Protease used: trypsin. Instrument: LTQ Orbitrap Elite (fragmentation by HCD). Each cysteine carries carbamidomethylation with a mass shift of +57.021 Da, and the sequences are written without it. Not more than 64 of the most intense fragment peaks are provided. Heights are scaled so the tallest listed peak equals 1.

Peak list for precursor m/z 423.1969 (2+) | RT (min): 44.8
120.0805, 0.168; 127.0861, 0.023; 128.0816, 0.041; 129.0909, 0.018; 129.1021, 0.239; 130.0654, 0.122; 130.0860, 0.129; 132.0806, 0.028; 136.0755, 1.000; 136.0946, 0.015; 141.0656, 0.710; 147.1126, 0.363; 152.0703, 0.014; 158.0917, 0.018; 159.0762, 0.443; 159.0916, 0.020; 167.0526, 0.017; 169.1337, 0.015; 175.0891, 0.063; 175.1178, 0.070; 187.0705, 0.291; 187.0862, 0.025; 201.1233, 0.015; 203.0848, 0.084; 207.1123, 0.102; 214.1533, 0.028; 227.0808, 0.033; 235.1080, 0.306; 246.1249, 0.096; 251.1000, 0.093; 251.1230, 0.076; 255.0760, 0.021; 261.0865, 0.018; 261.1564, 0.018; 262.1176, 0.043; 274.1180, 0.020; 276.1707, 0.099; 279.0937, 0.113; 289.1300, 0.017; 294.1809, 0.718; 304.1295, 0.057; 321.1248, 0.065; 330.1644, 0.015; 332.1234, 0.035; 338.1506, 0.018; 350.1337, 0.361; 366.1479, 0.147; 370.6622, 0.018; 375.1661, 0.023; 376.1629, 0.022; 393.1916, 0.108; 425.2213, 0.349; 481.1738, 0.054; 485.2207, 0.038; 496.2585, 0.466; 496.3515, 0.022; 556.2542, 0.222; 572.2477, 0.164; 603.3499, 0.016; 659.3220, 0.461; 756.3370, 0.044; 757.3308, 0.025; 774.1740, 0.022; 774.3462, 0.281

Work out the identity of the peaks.
* 120.0805 = imm(F)
* 129.1021 = y1-H2O
* 130.0860 = y1-NH3
* 136.0755 = imm(Y)
* 147.1126 = y1
* 159.0762 = a2
* 175.0891 = internal AM-CO
* 187.0705 = b2
* 203.0848 = internal AM
* 207.1123 = internal YA-CO
* 235.1080 = internal YA
* 276.1707 = y2-H2O
* 294.1809 = y2
* 330.1644 = y5 2+
* 332.1234 = b3-H2O
* 350.1337 = b3
* 366.1479 = internal YAM
* 425.2213 = y3
* 481.1738 = internal DYAM
* 496.2585 = y4
* 659.3220 = y5
* 756.3370 = y6-H2O
* 774.3462 = y6

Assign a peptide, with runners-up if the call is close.
ADYAMFK
How sure: 99%
Alternative assignments: nothing close

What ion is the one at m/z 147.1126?
It is y1 at m/z 147.1126: the last residue (K), charge 1+.

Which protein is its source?
Fibrinogen gamma chain (FGG, P02679), residues 286 to 292.